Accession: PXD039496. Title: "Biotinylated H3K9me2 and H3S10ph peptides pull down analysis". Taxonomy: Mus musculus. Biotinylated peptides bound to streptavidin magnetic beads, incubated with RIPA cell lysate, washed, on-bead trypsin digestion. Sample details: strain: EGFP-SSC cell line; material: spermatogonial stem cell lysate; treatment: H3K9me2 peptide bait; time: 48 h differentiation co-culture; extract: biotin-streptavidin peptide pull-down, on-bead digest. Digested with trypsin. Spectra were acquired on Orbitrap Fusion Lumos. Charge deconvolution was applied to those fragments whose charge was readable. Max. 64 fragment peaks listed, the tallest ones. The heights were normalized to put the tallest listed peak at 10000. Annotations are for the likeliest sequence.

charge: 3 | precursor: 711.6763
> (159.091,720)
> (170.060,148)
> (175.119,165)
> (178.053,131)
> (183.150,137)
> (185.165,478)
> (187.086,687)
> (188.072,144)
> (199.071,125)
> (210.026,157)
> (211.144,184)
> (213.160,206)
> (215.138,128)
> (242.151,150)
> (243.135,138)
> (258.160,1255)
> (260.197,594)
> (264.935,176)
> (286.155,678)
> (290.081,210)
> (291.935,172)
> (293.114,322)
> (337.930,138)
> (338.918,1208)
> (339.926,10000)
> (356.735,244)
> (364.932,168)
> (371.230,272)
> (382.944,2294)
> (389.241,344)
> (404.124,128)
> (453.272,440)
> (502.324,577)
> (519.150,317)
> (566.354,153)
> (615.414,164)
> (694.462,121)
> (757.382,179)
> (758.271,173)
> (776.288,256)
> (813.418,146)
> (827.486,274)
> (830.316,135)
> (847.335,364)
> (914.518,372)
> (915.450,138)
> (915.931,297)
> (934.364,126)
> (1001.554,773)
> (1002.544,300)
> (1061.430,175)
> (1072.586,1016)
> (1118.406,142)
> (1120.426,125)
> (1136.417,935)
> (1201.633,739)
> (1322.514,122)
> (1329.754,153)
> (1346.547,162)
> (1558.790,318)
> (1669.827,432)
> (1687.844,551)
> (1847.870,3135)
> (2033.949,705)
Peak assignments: 260.197 y(2) +LK; 389.241 y(3) +E; 502.324 y(4) +L; 615.414 y(5) +L; 356.735 y(6)(2+) +P; 827.486 y(7) +D; 914.518 y(8) +S; 1001.554 y(9) +S; 1072.586 y(10) +A; 1201.633 y(11) +E; 1558.790 y(14) +NDK; 1687.844 y(15) +E; 1847.870 y(16) +C(cam); 2033.949 y(17) +W; 286.155 b(2) +VW; 1061.430 b(8); 371.230 y(3)-H2O; 1669.827 y(15)-H2O; 915.931 y(16)-NH3(2+); 258.160 a(2); 404.124 int(C(cam)EN); 453.272 int(PLLE); 519.150 int(C(cam)END); 566.354 int(PLLEL); 159.091 imm(W)
Match: VWC(cam)ENDKEASSDPLLELK 99%
Elemental formula: C92H145N23O33S
Mass error: -1.2 ppm
From protein: WD repeat-containing protein 74 (Wdr74, Q8VCG3)
Protein positions: 111-128
Observed mass: 2132.007 Da